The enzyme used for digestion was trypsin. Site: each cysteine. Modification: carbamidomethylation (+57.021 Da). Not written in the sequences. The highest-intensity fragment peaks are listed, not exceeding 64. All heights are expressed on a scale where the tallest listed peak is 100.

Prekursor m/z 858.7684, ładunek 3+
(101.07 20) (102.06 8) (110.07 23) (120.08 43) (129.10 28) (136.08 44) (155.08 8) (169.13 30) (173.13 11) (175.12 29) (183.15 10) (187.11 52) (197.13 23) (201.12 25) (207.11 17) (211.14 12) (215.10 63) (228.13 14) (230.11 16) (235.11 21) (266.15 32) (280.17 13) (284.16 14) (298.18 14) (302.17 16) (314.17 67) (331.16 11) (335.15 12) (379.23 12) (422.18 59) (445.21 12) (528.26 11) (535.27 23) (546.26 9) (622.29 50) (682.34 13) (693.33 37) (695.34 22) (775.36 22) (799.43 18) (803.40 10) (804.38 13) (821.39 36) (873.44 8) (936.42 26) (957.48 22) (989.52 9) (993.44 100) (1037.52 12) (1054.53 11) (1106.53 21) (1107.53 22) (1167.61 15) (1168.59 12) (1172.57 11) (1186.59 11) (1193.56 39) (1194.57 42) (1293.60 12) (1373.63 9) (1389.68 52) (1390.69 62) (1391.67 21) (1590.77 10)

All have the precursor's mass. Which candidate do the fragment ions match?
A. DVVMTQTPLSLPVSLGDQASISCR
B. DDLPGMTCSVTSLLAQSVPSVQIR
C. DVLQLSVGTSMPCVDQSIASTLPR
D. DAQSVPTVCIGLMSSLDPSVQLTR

DVVMTQTPLSLPVSLGDQASISCR, candidate A.

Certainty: confident, 99%
Explained peaks: 993.44 y9, 314.17 b3, 215.10 b2, 1390.69 y13 iso1, 422.18 y3, 1389.68 y13, 187.11 a2, 622.29 y5, 1194.57 y11 iso1, 1193.56 y11, 693.33 y6, 821.39 y7, 266.15 internal PVS-H2O, 169.13 internal PV-CO, 175.12 y1, 936.42 y8, 201.12 internal LS, 197.13 internal PV, 535.27 y4, 695.34 y13²⁺, 1107.53 y10 iso1, 775.36 b7, 1106.53 y10, 101.07 imm Q, 230.11 internal TQ, 1167.61 b11-H2O, 298.18 internal PLS, 284.16 internal PVS, 804.38 y7-NH3, 280.17 internal PLS-H2O, 211.14 internal PL, 445.21 b4, 1168.59 b11-NH3, 335.15 y2, 1054.53 b10-H2O, 331.16 internal TQT, 173.13 internal LS-CO, 183.15 internal PL-CO, 546.26 b5